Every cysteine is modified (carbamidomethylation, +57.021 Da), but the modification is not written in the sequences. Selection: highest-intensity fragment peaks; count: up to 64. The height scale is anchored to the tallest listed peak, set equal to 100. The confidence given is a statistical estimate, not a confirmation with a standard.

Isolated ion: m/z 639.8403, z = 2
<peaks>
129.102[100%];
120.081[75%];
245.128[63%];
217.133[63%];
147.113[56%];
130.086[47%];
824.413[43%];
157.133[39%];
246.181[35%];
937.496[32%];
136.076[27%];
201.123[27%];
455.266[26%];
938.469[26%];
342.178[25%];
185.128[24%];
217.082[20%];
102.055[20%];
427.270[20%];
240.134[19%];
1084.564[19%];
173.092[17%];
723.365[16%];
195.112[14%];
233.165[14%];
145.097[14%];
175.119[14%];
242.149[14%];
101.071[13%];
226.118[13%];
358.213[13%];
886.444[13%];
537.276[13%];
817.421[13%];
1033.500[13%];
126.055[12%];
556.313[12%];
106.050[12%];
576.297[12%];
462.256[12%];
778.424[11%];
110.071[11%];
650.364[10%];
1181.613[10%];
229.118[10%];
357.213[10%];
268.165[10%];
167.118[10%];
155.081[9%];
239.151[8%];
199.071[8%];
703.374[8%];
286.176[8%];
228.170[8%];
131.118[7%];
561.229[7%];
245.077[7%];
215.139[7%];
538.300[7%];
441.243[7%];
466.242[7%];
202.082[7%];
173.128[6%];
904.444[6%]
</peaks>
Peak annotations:
ion	m/z
y1-H2O	129.102
immonium F	120.081
internal PF	245.128
internal PF-CO	217.133
y1	147.113
y1-NH3	130.086
y7	824.413
y2	246.181
y8	937.496
internal EV-CO	201.123
b4	455.266
b3	342.178
internal SE	217.082
immonium E	102.055
a4	427.270
y9	1084.564
y6	723.365
b2	195.112
internal PFI	358.213
b8-H2O	886.444
b7	817.421
b9	1033.500
b5	556.313
y5	576.297
y4	462.256
y10	1181.613
internal EV	229.118
y3-H2O	357.213
a2	167.118
internal SE-H2O	199.071
b6	703.374
y2-H2O	228.170
internal IT	215.139
b5-H2O	538.300
internal NS	202.082
Leading candidate: PPFITFNSEVK
How sure: almost certain
Also possible: none close
Formula: C61H91N13O17 | Error: +0.4 ppm | Bond coverage: 9 of 10 | Order not shown by the fragments: S8-E9

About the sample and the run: Source organism: Homo sapiens. Experimental condition: strain: primary human umbilical vein endothelial cells (HUVEC); material: cells; extract: nuclear protein fraction; treatment: untreated control; method: Q Exactive, data-dependent label-free. Fragmentation was carried out by HCD.